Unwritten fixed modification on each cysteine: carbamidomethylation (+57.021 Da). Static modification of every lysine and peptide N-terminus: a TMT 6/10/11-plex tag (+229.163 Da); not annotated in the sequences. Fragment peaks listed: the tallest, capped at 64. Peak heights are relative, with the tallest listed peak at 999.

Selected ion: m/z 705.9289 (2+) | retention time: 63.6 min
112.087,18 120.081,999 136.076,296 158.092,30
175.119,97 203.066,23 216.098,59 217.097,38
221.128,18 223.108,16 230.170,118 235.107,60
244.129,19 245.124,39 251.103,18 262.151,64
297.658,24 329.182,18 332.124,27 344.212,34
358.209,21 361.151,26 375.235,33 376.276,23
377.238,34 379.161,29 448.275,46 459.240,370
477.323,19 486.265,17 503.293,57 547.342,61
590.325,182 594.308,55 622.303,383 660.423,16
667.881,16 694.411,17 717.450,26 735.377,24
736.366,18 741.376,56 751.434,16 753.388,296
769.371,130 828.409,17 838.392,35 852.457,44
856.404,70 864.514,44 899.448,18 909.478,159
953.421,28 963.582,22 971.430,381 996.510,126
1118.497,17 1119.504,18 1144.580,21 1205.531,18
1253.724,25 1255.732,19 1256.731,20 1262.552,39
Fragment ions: {"376.276": "y1", "660.423": "y4", "717.450": "y5", "963.582": "y7", "377.238": "b1", "448.275": "b2", "547.342": "b3", "694.411": "b4", "751.434": "b5", "864.514": "b6", "120.081": "immonium F", "230.170": "intact tag"}
Sequence: FAVFGLGNK 99%
Modifications: only the fixed ones
Theoretical neutral mass: 1409.8437 Da
Bonds covered: 7 of 8
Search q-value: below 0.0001
Source protein: NADPH--cytochrome P450 reductase (Por, P37040)
Position in protein: 168-176
Protein's organism: Mus musculus
Precursor neutral mass: 1409.843 Da
Order not shown by the fragments: G7-N8

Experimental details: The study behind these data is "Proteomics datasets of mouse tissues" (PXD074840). Derived from Mus musculus. Conditions of this sample: strain: C57BL/6N; sex: male and female mixed in TMT set. Proteolysis was carried out with trypsin. Tandem mass spectra were obtained on Orbitrap Exploris 240 by means of HCD fragmentation.